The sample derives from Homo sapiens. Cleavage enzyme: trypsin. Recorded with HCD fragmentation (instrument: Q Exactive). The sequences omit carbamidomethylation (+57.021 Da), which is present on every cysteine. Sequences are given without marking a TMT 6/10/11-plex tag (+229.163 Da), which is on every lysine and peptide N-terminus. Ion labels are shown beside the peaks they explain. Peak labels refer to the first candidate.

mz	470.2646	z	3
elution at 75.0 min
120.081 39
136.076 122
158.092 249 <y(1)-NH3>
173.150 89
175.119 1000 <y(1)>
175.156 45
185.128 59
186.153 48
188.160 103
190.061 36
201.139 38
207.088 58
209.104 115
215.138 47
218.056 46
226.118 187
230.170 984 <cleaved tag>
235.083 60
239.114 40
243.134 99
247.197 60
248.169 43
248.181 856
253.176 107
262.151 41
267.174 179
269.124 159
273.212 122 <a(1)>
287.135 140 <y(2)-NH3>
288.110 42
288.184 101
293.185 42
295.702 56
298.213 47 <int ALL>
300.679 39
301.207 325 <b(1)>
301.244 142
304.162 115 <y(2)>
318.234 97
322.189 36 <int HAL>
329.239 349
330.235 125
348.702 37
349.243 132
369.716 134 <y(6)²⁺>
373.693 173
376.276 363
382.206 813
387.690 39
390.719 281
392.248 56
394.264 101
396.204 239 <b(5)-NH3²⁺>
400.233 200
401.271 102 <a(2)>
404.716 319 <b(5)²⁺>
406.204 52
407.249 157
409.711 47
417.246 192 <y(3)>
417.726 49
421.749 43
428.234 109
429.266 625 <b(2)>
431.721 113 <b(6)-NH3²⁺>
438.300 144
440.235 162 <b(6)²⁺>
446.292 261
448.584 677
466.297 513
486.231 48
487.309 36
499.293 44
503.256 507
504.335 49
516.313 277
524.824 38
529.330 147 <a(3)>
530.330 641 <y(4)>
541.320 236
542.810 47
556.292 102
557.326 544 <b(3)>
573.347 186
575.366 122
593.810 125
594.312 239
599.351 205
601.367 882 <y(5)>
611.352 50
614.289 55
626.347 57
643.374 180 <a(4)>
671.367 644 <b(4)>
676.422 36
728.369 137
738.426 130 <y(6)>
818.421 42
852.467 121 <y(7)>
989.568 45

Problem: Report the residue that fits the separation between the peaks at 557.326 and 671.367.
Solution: The distance between the peaks is 114.041, which fits the residue mass of asparagine (N), 114.043.

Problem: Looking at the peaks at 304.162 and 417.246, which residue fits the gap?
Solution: The difference is 113.084, which corresponds to leucine or isoleucine (L/I), residue mass 113.084.

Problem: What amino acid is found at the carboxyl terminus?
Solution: The residue is arginine (R).

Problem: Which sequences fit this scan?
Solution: AQQNHALLER
How sure: firm, 99%

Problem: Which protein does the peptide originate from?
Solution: DNA-directed RNA polymerase III subunit RPC5 (POLR3E, Q9NVU0), residues 468 to 477.